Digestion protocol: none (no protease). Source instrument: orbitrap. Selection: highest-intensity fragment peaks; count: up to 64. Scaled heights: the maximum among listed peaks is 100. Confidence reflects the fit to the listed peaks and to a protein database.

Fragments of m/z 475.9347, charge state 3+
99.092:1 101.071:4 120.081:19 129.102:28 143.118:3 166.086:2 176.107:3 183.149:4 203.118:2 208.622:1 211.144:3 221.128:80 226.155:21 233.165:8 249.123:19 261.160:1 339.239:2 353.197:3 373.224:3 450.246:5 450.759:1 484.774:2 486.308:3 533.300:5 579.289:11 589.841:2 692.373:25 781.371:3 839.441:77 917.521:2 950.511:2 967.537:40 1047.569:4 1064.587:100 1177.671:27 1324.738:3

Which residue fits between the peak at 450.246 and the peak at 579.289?
Here the gap is 129.043, a match for glutamate (E) with its residue mass of 129.043.

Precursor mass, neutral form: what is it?
That works out to 1424.782 Da: (m/z − 1.00728) × 3.

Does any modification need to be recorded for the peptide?
The answer is no.

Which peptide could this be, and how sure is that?
TFLPKFLERQF
Confidence in the match: 0.99
Alternative assignments: none close

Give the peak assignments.
101.071	Q immonium
120.081	F immonium
166.086	y1
183.149	internal LP-CO
211.144	internal LP
221.128	a2
226.155	internal PK
233.165	internal FL-CO
249.123	b2
261.160	internal FL
339.239	internal LPK
373.224	internal PKF
450.246	y3
486.308	internal FLPK
579.289	y4
692.373	y5
839.441	y6
950.511	y7-NH3
967.537	y7
1047.569	y8-NH3
1064.587	y8
1177.671	y9
1324.738	y10

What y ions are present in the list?
y1, y3, y4, y5, y6, y7, y8, y9 and y10.

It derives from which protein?
Solute carrier organic anion transporter family member 2B1 (SLCO2B1, O94956), residues 392 to 402.

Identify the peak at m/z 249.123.
The ion at m/z 249.123 is b2, corresponding to the first 2 residues (TF), charge 1+.

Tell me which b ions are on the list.
b2.